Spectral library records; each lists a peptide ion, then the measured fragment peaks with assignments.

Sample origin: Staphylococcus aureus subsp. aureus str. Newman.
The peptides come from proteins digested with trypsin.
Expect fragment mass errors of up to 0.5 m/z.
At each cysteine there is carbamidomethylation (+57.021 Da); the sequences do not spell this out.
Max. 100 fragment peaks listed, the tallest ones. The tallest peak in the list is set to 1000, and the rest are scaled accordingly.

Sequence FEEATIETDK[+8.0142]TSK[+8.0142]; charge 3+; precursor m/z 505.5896
(185.14 12)
(186.04 34)
(242.26 10)
(249.10 103) <a2>
(250.18 15)
(256.22 13)
(277.14 104) <b2>
(348.36 11)
(373.11 11)
(403.67 15)
(406.32 28) <b3>
(410.34 30)
(413.00 22) <y7²⁺>
(461.36 76)
(467.33 104)
(487.39 75)
(488.31 39)
(493.68 158)
(496.24 206)
(496.98 99)
(519.80 51) <y9²⁺>
(550.17 54)
(555.27 141) <y10²⁺>
(583.30 103)
(601.96 50)
(610.76 219) <y11-H2O²⁺>
(611.54 64)
(619.23 184)
(620.01 1000) <y11²⁺>
(644.76 65)
(675.30 102) <y12-H2O²⁺>
(676.13 26)
(684.31 227) <y12²⁺>
(684.94 44)
(695.52 21) <y6>
(754.64 16)
(763.40 13)
(764.66 12)
(765.59 16)
(824.55 24) <y7>
(825.55 30)
(826.59 13)
(896.68 14)
Conf.: 99%

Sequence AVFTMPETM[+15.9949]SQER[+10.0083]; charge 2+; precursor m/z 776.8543
(248.09 40)
(249.07 20)
(266.12 51)
(267.10 35)
(284.21 12)
(286.17 11)
(291.21 13)
(314.24 10) <y2>
(362.28 23)
(385.24 18)
(387.19 24)
(401.18 33) <b4-H2O>
(419.20 44) <b4>
(430.30 22)
(439.27 27)
(446.21 52)
(447.29 54)
(454.22 57)
(502.39 48)
(504.43 35)
(505.34 23)
(522.35 38) <a5>
(529.28 27) <y4>
(531.44 25)
(532.25 185) <b5-H2O>
(550.27 117) <b5>
(557.36 17)
(567.80 30)
(612.66 20)
(613.39 19)
(618.40 32)
(629.41 29) <b6-H2O>
(643.64 96)
(644.41 22)
(676.13 138) <y5>
(691.72 137) <y11²⁺>
(703.25 179)
(704.03 71)
(711.76 94)
(712.54 196)
(732.53 91) <y12-H2O²⁺>
(758.65 366)
(759.47 79)
(764.48 75)
(765.50 64)
(766.79 107)
(767.56 440) <p-H2O²⁺>
(843.08 59)
(879.53 40)
(880.48 64)
(881.54 44)
(914.67 24)
(915.58 31)
(916.64 59)
(939.47 22)
(942.91 31)
(943.55 35)
(985.54 28) <y8-H2O>
(1000.13 22)
(1002.54 77)
(1003.49 1000) <y8>
(1004.61 25) <y8 isotope>
(1028.60 31)
(1029.57 25)
(1055.39 23)
(1057.92 23)
(1064.45 55)
(1098.34 43)
(1099.49 21)
(1129.57 17)
(1134.50 83) <y9>
(1145.69 26)
(1155.79 25)
(1187.65 26)
(1188.76 37)
(1189.70 33)
(1190.78 19)
(1235.61 28) <y10>
(1268.73 58)
(1269.70 20)
(1284.66 29)
(1285.68 149)
(1286.71 420)
(1287.76 127)
(1301.71 22)
(1397.80 33)
(1415.80 14)
Conf.: 99%

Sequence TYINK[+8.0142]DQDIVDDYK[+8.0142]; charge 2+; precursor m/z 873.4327
(265.13 81) <b2>
(318.23 669) <y2>
(319.27 42)
(333.23 64)
(347.41 67)
(348.27 66)
(410.96 52)
(415.25 61) <y3-H2O>
(433.25 276) <y3>
(437.58 75)
(472.50 102)
(488.44 57)
(492.26 75) <b4>
(495.51 58)
(510.34 64)
(537.42 69)
(543.37 67)
(546.53 64)
(548.30 301) <y4>
(558.59 65)
(591.50 76)
(597.31 177)
(610.33 78) <b5-H2O>
(613.44 96)
(619.51 80)
(627.77 172)
(628.50 83) <b5>
(647.46 307) <y5>
(684.82 551) <y11²⁺>
(711.46 242)
(723.31 325)
(733.11 289)
(741.39 816) <y12²⁺>
(742.12 390)
(743.50 289) <b6>
(760.50 723) <y6>
(779.84 329)
(787.85 178)
(823.12 207) <y13²⁺>
(838.75 164)
(851.34 404)
(855.40 986)
(856.31 689)
(858.38 150)
(864.16 434)
(865.11 297)
(906.59 112)
(910.88 77)
(934.58 67)
(937.50 101)
(969.70 104)
(977.75 84)
(985.70 198)
(986.60 634) <b8>
(987.64 133) <b8 isotope>
(998.93 124)
(1003.60 298) <y8>
(1034.60 504)
(1035.70 493)
(1036.73 101)
(1079.97 664)
(1080.84 160)
(1099.66 243) <b9>
(1118.65 1000) <y9>
(1119.75 234) <y9 isotope>
(1147.79 172)
(1148.71 235)
(1149.83 106)
(1164.72 338)
(1180.82 92)
(1198.71 320) <b10>
(1199.77 106) <b10 isotope>
(1236.91 62)
(1245.88 100)
(1246.76 145)
(1247.76 95)
(1254.67 359) <y10>
(1255.71 125) <y10 isotope>
(1307.93 146)
(1308.81 392)
(1309.78 134)
(1313.72 357) <b11>
(1314.75 104) <b11 isotope>
(1350.91 107)
(1351.80 134)
(1360.89 93)
(1368.86 424) <y11>
(1369.94 83) <y11 isotope>
(1410.83 154) <b12-H2O>
(1411.85 72)
(1427.83 80)
(1428.81 927) <b12>
(1429.85 195) <b12 isotope>
(1464.98 58)
(1481.91 138) <y12>
(1494.80 81)
(1574.89 59) <b13-NH3>
(1590.89 59)
(1591.92 120) <b13>
(1592.99 44) <b13 isotope>
Conf.: 99%